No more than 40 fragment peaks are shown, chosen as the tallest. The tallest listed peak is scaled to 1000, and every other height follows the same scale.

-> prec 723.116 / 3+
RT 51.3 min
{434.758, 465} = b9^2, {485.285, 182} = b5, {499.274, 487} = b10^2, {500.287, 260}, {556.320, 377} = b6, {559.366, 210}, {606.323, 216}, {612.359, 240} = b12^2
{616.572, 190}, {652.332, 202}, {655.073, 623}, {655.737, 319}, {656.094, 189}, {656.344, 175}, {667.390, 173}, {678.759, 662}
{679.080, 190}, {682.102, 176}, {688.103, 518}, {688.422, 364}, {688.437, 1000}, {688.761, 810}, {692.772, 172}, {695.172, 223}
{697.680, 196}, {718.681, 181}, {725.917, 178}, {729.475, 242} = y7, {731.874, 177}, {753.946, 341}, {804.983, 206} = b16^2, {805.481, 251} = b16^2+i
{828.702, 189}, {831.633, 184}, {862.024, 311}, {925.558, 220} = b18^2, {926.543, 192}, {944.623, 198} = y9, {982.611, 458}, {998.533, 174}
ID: GSLARAALQELLSKGLIKLVS
Estimated confidence: 90%
Other candidates: none close
Modified residues: none | Elemental formula: C97H175N27O28 | Monoisotopic mass: 2166.3100 Da | Bond coverage: 8 of 20 | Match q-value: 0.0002 | Source protein: Small ribosomal subunit protein eS25 (Rps25, P62852) | Protein positions: 81-101 | Observed mass: 2166.326 Da | Order not shown by the fragments: G1-R5, A7-Q9, S13-K14, G15-L16, I17-K18, L19-S21

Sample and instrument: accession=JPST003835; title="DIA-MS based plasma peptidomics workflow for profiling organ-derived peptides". The sample is from Mus musculus. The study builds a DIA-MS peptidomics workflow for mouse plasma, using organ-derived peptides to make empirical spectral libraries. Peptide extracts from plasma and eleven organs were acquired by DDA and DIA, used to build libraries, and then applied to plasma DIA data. Sample details: material: liver; extract: endogenous peptide extract. These are peptides measured without any protease digest. Note that the instrument was timsTOF HT.